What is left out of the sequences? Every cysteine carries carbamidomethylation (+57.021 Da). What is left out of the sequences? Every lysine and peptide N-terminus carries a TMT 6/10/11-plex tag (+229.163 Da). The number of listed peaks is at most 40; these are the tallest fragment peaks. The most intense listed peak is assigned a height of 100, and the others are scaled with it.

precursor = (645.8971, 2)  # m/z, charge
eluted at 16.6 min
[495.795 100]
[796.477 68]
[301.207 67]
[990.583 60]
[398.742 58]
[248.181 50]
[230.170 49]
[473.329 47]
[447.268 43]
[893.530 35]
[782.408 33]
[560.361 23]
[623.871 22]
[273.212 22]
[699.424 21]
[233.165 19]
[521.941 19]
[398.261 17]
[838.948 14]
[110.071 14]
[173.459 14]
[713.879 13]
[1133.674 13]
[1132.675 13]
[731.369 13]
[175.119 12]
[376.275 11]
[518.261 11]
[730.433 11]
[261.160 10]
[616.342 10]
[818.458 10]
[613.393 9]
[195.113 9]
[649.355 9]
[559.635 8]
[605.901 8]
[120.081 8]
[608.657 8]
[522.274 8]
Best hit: APPPPEPK
P(correct): 99%
Modified residues: only the fixed ones
Calculated mass: 1289.7749 Da
Error: +3.7 ppm
Matched intensity: 63%
Bonds covered: 6 of 7
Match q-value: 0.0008
Organism: Homo sapiens
Neutral mass: 1289.780 Da
Fragment assignments: 195.113 -> internal PP; 230.170 -> intact tag; 273.212 -> a1; 301.207 -> b1; 376.275 -> y1; 398.261 -> b2; 398.742 -> y5^2; 447.268 -> y6^2; 473.329 -> y2; 495.795 -> y7^2; 518.261 -> internal PPPPE; 699.424 -> y4; 796.477 -> y5; 818.458 -> b6; 893.530 -> y6; 990.583 -> y7

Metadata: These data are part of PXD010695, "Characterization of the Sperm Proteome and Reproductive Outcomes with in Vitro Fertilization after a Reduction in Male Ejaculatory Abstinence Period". The sample was prepared from Homo sapiens. Sample conditions: material: sperm from semen; clinical group: normal. Proteins were proteolysed with trypsin. These are HCD spectra acquired on Orbitrap Fusion.